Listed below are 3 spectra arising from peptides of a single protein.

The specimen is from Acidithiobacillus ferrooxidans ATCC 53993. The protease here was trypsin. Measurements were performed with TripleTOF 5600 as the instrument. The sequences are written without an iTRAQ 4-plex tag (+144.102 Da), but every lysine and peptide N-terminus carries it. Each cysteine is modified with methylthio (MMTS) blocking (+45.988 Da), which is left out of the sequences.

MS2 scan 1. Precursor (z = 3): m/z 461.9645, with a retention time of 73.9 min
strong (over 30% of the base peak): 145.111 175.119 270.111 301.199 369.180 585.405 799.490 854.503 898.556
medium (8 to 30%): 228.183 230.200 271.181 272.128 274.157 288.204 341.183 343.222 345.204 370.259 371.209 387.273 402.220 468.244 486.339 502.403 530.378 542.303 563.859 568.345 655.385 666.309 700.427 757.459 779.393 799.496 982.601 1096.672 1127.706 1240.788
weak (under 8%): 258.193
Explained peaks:
175.119	y(1) +R
288.204	y(2) +I
387.273	y(3) +V
486.339	y(4) +V
585.405	y(5) +V
700.427	y(6) +D
757.459	y(7) +G
854.503	y(8) +P
563.859	y(9)²⁺ +K
258.193	b(1) +I
799.490	b(5)
898.556	b(6) +V
271.181	y(2)-NH3
230.200	a(1)
502.403	a(2)
370.259	internal KP
468.244	internal PGDVV
542.303	internal KPGD
145.111	intact tag
Suggested sequence: IKPGDVVVIR
Conf.: 99%
Other contenders: -

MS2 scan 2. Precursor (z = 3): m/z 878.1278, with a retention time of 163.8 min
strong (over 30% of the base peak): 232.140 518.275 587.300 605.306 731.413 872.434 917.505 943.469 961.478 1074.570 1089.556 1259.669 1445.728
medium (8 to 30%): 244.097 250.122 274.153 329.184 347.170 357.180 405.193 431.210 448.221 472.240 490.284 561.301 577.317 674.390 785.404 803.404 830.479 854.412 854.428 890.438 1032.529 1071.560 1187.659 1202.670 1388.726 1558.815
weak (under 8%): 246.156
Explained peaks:
232.140	y(2) +GR
347.170	y(3) +D
448.221	y(4) +T
561.301	y(5) +I
674.390	y(6) +L
731.413	y(7) +G
830.479	y(8) +V
917.505	y(9) +S
1032.529	y(10) +D
1089.556	y(11) +G
1259.669	y(13) +GL
1388.726	y(14) +E
1445.728	y(15) +G
1558.815	y(16) +I
274.153	b(1) +E
405.193	b(2) +M
518.275	b(3) +L
605.306	b(4) +S
803.404	b(6) +PT
890.438	b(7) +S
961.478	b(8) +A
1074.570	b(9) +I
1187.659	b(10) +I
329.184	y(6)-NH3²⁺
1071.560	y(11)-H2O
587.300	b(4)-H2O
785.404	b(6)-H2O
943.469	b(8)-H2O
246.156	a(1)
490.284	a(3)
577.317	a(4)
872.434	prec-NH3³⁺
357.180	internal PTSA
Suggested sequence: EMLSPTSAIIGEGLGDSVGLITDGR
Conf.: 99%
Other contenders: -

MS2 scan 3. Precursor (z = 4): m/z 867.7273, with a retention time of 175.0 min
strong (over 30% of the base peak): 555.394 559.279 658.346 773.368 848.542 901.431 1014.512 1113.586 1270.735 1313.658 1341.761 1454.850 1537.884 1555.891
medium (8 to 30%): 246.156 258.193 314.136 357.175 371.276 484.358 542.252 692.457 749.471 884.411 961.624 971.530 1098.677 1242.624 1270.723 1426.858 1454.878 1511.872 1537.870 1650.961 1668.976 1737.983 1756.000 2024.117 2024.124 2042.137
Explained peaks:
246.156	y(2) +AR
559.279	y(5) +PSE
658.346	y(6) +V
773.368	y(7) +D
901.431	y(8) +Q
1014.512	y(9) +L
1113.586	y(10) +V
1242.624	y(11) +E
1313.658	y(12) +A
258.193	b(1) +I
371.276	b(2) +L
484.358	b(3) +L
555.394	b(4) +A
692.457	b(5) +H
749.471	b(6) +G
848.542	b(7) +V
961.624	b(8) +L
1098.677	b(9) +H
1270.735	b(11) +GD
1341.761	b(12) +A
1454.850	b(13) +L
1555.891	b(14) +T
1668.976	b(15) +I
1756.000	b(16) +S
2042.137	b(19) +GQT
542.252	y(5)-NH3
884.411	y(8)-NH3
1537.884	b(14)-H2O
1650.961	b(15)-H2O
1737.983	b(16)-H2O
2024.124	b(19)-H2O
1426.858	a(13)
357.175	internal LQD
Suggested sequence: ILLAHGVLHGDALTISGQTLAEVLQDVPSEAR
Conf.: 99%
Other contenders: -

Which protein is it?
Dihydroxy-acid dehydratase (ilvD-1, B7JB12).

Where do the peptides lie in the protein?
ILLAHGVLHGDALTISGQTLAEVLQDVPSEAR (330-361), IKPGDVVVIR (426-435), EMLSPTSAIIGEGLGDSVGLITDGR (447-471).

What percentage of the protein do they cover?
They account for 67 of the protein's 557 residues (12%).